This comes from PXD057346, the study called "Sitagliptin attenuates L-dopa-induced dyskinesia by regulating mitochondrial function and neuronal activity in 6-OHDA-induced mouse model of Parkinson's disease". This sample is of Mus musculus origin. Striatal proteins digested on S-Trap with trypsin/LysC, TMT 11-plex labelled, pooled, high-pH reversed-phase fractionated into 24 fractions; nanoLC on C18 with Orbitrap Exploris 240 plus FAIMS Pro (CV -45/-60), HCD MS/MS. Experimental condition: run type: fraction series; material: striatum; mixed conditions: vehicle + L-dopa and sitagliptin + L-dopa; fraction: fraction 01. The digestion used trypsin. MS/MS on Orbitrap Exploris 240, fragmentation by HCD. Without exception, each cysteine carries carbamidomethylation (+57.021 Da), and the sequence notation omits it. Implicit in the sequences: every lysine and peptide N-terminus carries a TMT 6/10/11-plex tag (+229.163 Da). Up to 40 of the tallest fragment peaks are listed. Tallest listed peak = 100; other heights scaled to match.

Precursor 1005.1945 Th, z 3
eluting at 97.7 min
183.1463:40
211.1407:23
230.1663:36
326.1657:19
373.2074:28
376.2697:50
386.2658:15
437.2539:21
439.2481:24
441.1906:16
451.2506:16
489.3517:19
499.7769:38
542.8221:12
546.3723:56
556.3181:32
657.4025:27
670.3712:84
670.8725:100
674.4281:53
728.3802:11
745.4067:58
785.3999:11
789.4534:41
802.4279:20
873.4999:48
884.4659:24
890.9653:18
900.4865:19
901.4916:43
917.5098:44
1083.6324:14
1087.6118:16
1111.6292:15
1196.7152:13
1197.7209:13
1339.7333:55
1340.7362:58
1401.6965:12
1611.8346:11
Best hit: RFPDGVPLLDPIDDM[+15.9949]GIQDQGLK
Certainty: 99%
PTMs: oxidation on M15
Molecular formula: C128[13C]8H219N31[15N]2O41S
Cleavages seen: 14 of 22
Neutral mass: 3012.562 Da
Peak identities: 183.1463 -> int(PL-28), 211.1407 -> int(PL), 230.1663 -> whole tag, 326.1657 -> int(LDP), 373.2074 -> b4(2+), 376.2697 -> y1, 386.2658 -> b1, 439.2481 -> int(PLLD), 441.1906 -> int(DPID), 451.2506 -> b6(2+), 489.3517 -> y2, 499.7769 -> b7(2+), 546.3723 -> y3, 556.3181 -> b8(2+), 657.4025 -> y4-17, 670.3712 -> b10(2+), 670.8725 -> b10(2+) isotope, 674.4281 -> y4, 728.3802 -> b4-17, 745.4067 -> b4, 785.3999 -> b5-17, 789.4534 -> y5, 802.4279 -> b5, 873.4999 -> a6, 884.4659 -> b6-17, 900.4865 -> y6-17, 901.4916 -> b6, 917.5098 -> y6, 1083.6324 -> a8, 1087.6118 -> y8, 1111.6292 -> b8, 1339.7333 -> b10, 1340.7362 -> b10 isotope